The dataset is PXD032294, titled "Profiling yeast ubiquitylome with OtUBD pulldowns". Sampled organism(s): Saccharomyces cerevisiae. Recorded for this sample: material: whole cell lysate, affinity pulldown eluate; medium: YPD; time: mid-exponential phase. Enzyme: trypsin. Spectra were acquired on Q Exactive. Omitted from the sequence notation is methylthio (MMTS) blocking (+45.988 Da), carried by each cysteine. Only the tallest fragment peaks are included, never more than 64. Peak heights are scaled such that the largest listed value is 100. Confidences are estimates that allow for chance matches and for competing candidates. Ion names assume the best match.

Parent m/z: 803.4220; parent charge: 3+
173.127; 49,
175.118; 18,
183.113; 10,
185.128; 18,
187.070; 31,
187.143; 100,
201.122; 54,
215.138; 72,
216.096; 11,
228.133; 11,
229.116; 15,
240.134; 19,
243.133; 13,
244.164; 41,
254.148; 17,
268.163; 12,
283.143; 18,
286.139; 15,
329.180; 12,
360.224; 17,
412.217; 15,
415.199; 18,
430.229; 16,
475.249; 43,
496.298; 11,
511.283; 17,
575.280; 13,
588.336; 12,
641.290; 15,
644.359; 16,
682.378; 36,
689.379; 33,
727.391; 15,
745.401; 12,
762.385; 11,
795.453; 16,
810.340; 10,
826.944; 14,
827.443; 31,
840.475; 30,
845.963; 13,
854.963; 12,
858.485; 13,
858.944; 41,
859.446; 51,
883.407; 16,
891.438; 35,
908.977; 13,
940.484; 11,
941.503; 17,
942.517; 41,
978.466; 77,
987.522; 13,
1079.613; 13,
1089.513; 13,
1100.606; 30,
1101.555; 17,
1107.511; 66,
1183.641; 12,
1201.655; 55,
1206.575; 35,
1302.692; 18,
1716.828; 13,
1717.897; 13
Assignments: {"173.127": "a2", "175.118": "y1", "183.113": "b2-H2O", "201.122": "b2", "216.096": "internal-TGG", "240.134": "b3-H2O", "268.163": "internal-PGL", "329.180": "internal-GGTL", "415.199": "internal-PGLM(+15.99)", "496.298": "y4", "511.283": "b6-H2O", "682.378": "y5", "795.453": "y6", "826.944": "y15-CH4SO++", "858.944": "y15++", "859.446": "y15++ iso1", "940.484": "y16++", "941.503": "b10-H2O", "942.517": "y7", "1100.606": "y9", "1183.641": "y10-H2O", "1201.655": "y10", "1302.692": "y11"}
Assignment: VTGGTLYPGLM(+15.99)TTSAFIWHALR (almost certain, 99%)
Modifications: oxidation on M11
Mass error: +3.5 ppm
Intensity explained: 36%
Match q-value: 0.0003
Source protein: Dolichyl-diphosphooligosaccharide--protein glycosyltransferase subunit STT3 (STT3, P39007)
Protein positions: 81-102
Protein's organism: Saccharomyces cerevisiae